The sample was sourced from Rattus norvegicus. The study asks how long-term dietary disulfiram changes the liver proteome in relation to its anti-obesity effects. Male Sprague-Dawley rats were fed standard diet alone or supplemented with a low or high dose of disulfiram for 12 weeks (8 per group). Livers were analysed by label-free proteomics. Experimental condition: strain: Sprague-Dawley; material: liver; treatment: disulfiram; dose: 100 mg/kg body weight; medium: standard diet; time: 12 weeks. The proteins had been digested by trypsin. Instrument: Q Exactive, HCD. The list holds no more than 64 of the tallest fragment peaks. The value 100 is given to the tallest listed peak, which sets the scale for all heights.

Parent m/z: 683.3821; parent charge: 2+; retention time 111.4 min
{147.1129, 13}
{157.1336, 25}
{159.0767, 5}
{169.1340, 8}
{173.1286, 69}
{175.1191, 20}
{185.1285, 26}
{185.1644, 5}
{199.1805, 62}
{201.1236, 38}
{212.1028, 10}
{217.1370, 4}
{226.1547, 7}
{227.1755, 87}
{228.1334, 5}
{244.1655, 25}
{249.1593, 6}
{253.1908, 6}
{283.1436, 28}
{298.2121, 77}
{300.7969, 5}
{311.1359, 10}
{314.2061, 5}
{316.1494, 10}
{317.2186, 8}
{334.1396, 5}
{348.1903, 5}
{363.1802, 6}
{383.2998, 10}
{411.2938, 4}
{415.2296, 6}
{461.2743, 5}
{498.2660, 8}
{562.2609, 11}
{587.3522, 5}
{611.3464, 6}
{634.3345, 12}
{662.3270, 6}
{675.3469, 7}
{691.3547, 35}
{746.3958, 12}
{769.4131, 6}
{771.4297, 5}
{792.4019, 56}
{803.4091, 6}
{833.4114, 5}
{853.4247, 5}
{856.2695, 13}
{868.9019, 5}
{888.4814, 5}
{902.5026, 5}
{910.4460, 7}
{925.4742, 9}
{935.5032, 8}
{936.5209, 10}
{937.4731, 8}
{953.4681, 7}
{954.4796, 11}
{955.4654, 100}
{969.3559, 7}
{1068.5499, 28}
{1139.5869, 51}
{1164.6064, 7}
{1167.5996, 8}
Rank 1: LLAIYTGGTIGMR - secure, 99%
Chemical formula: C61H104N16O17S
Calculated monoisotopic mass: 1364.7486 Da
Backbone bonds with an ion: 8 of 12
Protein match: 60 kDa lysophospholipase (Aspg, O88202)
Location: 11-23
Organism: Rattus norvegicus
Residues the ladder does not order: G8-I10, G11-M12
Fragment assignments: 175.1191: y1+, 363.1802: y3+, 634.3345: y6+, 691.3547: y7+, 792.4019: y8+, 955.4654: y9+, 1068.5499: y10+, 1139.5869: y11+, 227.1755: b2+, 298.2121: b3+, 411.2938: b4+, 199.1805: a2+, 383.2998: a4+, 157.1336: internal-LA-CO, 159.0767: internal-TG, 185.1285: internal-LA, 348.1903: internal-AIY, 461.2743: internal-LAIY